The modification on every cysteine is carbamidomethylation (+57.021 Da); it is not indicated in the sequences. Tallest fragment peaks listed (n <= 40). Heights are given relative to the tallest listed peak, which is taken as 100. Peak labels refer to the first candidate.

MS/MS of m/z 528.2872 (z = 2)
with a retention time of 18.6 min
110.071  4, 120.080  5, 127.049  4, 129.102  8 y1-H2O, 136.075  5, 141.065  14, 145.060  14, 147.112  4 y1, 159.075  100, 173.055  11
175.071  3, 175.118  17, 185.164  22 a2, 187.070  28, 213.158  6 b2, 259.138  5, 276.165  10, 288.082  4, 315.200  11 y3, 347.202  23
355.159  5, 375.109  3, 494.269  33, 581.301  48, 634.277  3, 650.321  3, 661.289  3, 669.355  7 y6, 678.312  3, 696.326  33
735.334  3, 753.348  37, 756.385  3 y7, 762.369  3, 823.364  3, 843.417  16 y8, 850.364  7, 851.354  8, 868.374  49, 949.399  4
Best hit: LVSSPEQPAK, probability 0.90
Precursor mass error: -5.7 ppm; Bond coverage: 5 of 9

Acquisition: The proteins had been digested by trypsin. Tandem mass spectra were obtained on Orbitrap Exploris 480 by means of HCD fragmentation.